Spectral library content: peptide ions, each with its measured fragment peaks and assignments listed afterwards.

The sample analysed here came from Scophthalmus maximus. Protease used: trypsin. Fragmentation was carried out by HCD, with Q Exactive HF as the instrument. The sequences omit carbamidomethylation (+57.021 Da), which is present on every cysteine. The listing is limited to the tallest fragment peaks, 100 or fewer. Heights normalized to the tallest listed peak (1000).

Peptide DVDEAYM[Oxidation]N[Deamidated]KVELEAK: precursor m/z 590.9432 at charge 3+
Mz 110.071 Int 94
Mz 120.080 Int 37
Mz 127.086 Int 54
Mz 129.103 Int 151 "y1-H2O"
Mz 130.086 Int 48 "y1-NH3"
Mz 136.075 Int 67 "imm. Y"
Mz 142.085 Int 51
Mz 147.113 Int 117 "y1"
Mz 169.097 Int 47
Mz 173.128 Int 50
Mz 175.119 Int 82
Mz 187.108 Int 1000 "a2"
Mz 187.139 Int 23
Mz 200.138 Int 30 "y2-H2O"
Mz 209.102 Int 18
Mz 215.103 Int 169 "b2"
Mz 217.080 Int 40 "int DE-CO"
Mz 218.150 Int 156 "y2"
Mz 219.116 Int 77
Mz 225.957 Int 22
Mz 225.980 Int 26
Mz 245.076 Int 117 "int DE"
Mz 247.110 Int 39
Mz 312.125 Int 38
Mz 316.114 Int 91 "int DEA"
Mz 329.181 Int 29 "y3-H2O"
Mz 330.129 Int 35 "b3"
Mz 376.152 Int 28
Mz 416.155 Int 75
Mz 476.243 Int 50
Mz 479.174 Int 21 "int DEAY"
Mz 512.271 Int 28
Mz 558.793 Int 40
Mz 581.789 Int 23
Mz 582.284 Int 25
Mz 589.307 Int 84 "y5"
Mz 621.303 Int 88 "y10^2"
Mz 624.820 Int 60
Mz 625.329 Int 28
Mz 656.329 Int 27
Mz 656.823 Int 154 "y11^2"
Mz 663.328 Int 22
Mz 676.412 Int 21
Mz 680.346 Int 24
Mz 688.385 Int 28 "y6"
Mz 689.355 Int 28
Mz 712.339 Int 48 "y12-H2O^2"
Mz 720.870 Int 19
Mz 721.356 Int 78 "y12^2"
Mz 721.844 Int 61
Mz 722.334 Int 24
Mz 738.349 Int 24
Mz 746.372 Int 31
Mz 746.860 Int 159 "y13-CH4SO^2"
Mz 768.370 Int 20
Mz 769.374 Int 23
Mz 769.857 Int 40 "y13-H2O^2"
Mz 770.350 Int 43 "y13-NH3^2"
Mz 778.368 Int 41
Mz 778.863 Int 432 "y13^2"
Mz 793.393 Int 22
Mz 805.436 Int 30
Mz 816.478 Int 28 "y7"
Mz 823.451 Int 22
Mz 835.381 Int 20
Mz 931.507 Int 54 "y8"
Mz 934.478 Int 91
Mz 1014.522 Int 46
Mz 1078.517 Int 34
Mz 1599.583 Int 18
How sure: very strong